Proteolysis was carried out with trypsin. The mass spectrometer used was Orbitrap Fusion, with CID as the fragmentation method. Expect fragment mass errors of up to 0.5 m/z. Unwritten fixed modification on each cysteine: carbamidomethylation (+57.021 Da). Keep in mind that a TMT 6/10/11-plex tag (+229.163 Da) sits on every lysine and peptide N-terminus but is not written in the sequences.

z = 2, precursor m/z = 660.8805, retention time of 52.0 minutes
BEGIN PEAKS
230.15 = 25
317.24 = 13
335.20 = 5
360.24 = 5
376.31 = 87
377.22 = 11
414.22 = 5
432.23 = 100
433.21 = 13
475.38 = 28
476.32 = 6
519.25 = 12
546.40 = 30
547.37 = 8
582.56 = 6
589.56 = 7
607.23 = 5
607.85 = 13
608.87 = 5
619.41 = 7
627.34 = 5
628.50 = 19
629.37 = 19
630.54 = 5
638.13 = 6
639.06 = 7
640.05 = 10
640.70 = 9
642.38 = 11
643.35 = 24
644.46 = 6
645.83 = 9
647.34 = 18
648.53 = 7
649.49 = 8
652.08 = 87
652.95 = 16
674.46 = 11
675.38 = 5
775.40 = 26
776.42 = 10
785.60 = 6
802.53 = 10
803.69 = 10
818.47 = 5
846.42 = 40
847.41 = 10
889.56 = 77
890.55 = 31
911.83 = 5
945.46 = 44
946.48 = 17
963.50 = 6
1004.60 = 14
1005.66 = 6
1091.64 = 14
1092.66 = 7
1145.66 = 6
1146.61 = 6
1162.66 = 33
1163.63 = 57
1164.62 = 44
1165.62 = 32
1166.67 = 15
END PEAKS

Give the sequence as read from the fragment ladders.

For the precursor at m/z 660.8805 in charge state 2+, the neutral mass is 1319.746 Da.

y fragments, read from the C-terminus, starting with one water and one proton (19.018):
y1 376.31: +357.29 = K(+229.16)
y2 475.38: +99.07 = V
y3 546.40: +71.02 = A
y4 674.46: +128.06 = Q
y5 802.53: +128.07 = Q
y6 889.56: +87.03 = S
y7 1004.60: +115.04 = D
Intact peptide (MH+) less the final y ion: 316.15 = S with the terminal +229.16

b ions, from the N-terminus, starting at a proton (1.007):
b1 317.24: +316.23 = S with the terminal +229.16
b2 432.23: +114.99 = D
b3 519.25: +87.02 = S
b4 647.34: +128.09 = Q
b5 775.40: +128.06 = Q
b6 846.42: +71.02 = A
b7 945.46: +99.04 = V
Subtract the last b ion from the whole peptide (MH+, less water): 357.28 = K(+229.16)

The peptide in the match is SDSQQAVK, at 1319.745 Da by calculation.

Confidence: 99%
Fragment matches: 317.24 = b1; 376.31 = y1; 377.22 = y1 iso1; 414.22 = b2-18; 432.23 = b2; 433.21 = b2 iso1; 475.38 = y2; 476.32 = y2 iso1; 519.25 = b3; 546.40 = y3; 547.37 = y3 iso1; 619.41 = a4; 647.34 = b4; 648.53 = b4 iso1; 652.08 = p-18^2+; 674.46 = y4; 675.38 = y4 iso1; 775.40 = b5; 776.42 = b5 iso1; 785.60 = y5-17; 802.53 = y5; 818.47 = a6; 846.42 = b6; 847.41 = b6 iso1; 889.56 = y6; 890.55 = y6 iso1; 945.46 = b7; 946.48 = b7 iso1; 1004.60 = y7; 1005.66 = y7 iso1